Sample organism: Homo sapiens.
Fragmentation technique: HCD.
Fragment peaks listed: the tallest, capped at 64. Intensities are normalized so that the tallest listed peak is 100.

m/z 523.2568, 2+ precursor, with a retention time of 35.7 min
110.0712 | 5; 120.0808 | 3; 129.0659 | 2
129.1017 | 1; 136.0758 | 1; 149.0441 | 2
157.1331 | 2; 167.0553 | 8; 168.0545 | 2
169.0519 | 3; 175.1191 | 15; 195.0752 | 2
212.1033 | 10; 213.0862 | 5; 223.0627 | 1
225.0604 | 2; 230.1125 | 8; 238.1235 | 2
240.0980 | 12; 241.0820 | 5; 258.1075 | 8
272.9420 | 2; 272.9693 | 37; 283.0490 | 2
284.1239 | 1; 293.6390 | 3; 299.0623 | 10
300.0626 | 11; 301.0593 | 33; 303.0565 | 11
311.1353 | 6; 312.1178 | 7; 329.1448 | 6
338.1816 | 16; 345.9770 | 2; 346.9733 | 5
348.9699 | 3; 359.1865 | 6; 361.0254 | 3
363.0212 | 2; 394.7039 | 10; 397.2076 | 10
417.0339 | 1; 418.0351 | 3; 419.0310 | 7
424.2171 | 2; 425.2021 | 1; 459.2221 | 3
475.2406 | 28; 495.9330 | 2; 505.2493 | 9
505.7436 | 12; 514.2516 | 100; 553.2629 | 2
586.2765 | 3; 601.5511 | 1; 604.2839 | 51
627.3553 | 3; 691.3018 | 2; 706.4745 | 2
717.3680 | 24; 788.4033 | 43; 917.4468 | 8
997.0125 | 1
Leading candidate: QEAIEHYR (99%)
PTMs: none | Monoisotopic mass: 1044.4989 Da | Mass error: +0.2 ppm | From protein: UDP-N-acetylglucosamine--peptide N-acetylglucosaminyltransferase 110 kDa subunit (OGT, O15294) | Species: Homo sapiens | Precursor neutral mass: 1044.499 Da | Residues the ladder does not order: none
Peak labels: 175.1191 = y1 | 338.1816 = y2 | 475.2406 = y3 | 604.2839 = y4 | 717.3680 = y5 | 359.1865 = y5 2+ | 788.4033 = y6 | 394.7039 = y6 2+ | 917.4468 = y7 | 459.2221 = y7 2+ | 258.1075 = b2 | 329.1448 = b3 | 586.2765 = y4-H2O | 293.6390 = y4-H2O 2+ | 240.0980 = b2-H2O | 241.0820 = b2-NH3 | 311.1353 = b3-H2O | 312.1178 = b3-NH3 | 424.2171 = b4-H2O | 425.2021 = b4-NH3 | 553.2629 = b5-H2O | 691.3018 = b6-NH3 | 230.1125 = a2 | 514.2516 = parent-H2O 2+ | 110.0712 = immonium H | 136.0758 = immonium Y